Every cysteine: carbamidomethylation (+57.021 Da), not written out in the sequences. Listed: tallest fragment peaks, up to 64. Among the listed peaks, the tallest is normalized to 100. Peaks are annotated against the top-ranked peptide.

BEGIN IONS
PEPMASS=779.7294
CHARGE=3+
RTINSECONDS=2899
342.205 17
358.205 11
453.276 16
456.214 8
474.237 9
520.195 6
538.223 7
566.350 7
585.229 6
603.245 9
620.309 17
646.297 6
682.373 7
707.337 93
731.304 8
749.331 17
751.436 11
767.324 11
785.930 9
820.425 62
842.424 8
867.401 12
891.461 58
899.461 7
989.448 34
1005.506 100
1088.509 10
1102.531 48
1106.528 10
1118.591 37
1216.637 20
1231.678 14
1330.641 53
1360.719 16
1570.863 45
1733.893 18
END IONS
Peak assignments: 358.205 y3+ +NPK | 620.309 y5+ +FD | 707.337 y6+ +S | 820.425 y7+ +L | 891.461 y8+ +A | 1005.506 y9+ +N | 1118.591 y10+ +L | 1231.678 y11+ +L | 1360.719 y12+ +E | 1570.863 y14+ +PL | 785.930 y14++ | 538.223 b5+ | 767.324 b7+ +TQ | 456.214 y4-NH3+ | 1088.509 b10-H2O+ | 453.276 int. PLEL
ID: DASYTTQPLELLNALSFDNPK
Probability correct: 99%
Mods: none; Molecular formula: C104H161N25O36; Monoisotopic mass: 2336.1536 Da; Error: +5.5 ppm; Explained intensity: 62%; Backbone bonds with an ion: 11 of 20; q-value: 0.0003; Stretches of unproven order: D1-T5, T6-Q7, P8-L9, F17-D18, N19-K21

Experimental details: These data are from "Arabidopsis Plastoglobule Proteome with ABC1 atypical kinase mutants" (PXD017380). The sample was obtained from Arabidopsis thaliana. Sample details: strain: Col-0; time: 2.5 weeks growth; medium: soil, 16 hour photoperiod. Proteins were digested with trypsin. Instrument used: Q Exactive.